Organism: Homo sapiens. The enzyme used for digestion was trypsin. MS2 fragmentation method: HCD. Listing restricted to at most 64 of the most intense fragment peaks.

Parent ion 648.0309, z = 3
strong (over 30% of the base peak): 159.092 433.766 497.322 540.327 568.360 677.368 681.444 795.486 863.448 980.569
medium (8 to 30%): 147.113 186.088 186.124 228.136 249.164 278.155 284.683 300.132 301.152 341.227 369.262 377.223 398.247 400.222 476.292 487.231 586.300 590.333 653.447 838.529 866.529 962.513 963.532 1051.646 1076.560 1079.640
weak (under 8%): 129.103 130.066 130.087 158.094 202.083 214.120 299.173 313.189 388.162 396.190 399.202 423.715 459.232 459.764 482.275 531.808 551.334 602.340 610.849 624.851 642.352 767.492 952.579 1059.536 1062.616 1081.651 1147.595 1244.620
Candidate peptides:
1. RIVQALNANVWSNVVMK [99%]
Modified residues: none
Monoisotopic mass: 1941.0618 Da
Mass error: +4.6 ppm
Matched intensity: 94%
Protein's organism: Homo sapiens
Precursor neutral mass: 1941.071 Da
Fragment ions: {"129.10": "y1-H2O", "130.09": "y1-NH3", "147.11": "y1", "158.09": "int. NA-CO", "159.09": "imm. W", "186.09": "int. NA", "186.12": "int. NV-CO", "202.08": "int. SN", "214.12": "int. NV", "228.14": "int. VQ", "249.16": "b4(2+)", "278.16": "y2", "284.68": "b5(2+)", "299.17": "int. VQA", "300.13": "int. NAN", "301.15": "int. SNV", "313.19": "int. QAL", "341.23": "b6(2+)", "369.26": "b3", "377.22": "y3", "388.16": "int. WSN", "398.25": "b7(2+)", "399.20": "int. NANV", "400.22": "int. SNVV", "423.72": "y7-NH3(2+)", "433.77": "b8(2+)", "476.29": "y4", "482.28": "b9-NH3(2+)", "487.23": "int. NVWS", "497.32": "b4", "531.81": "b10-NH3(2+)", "540.33": "b10(2+)", "551.33": "b5-NH3", "568.36": "b5", "590.33": "y5", "624.85": "b11-NH3(2+)", "642.35": "parent-NH3(3+)", "653.45": "a6", "677.37": "y6", "681.44": "b6", "767.49": "a7", "795.49": "b7", "838.53": "a8", "863.45": "y7", "866.53": "b8", "952.58": "a9", "962.51": "y8", "980.57": "b9", "1051.65": "a10", "1059.54": "y9-NH3", "1062.62": "b10-NH3", "1076.56": "y9", "1079.64": "b10", "1147.60": "y10", "1244.62": "y11-NH3"}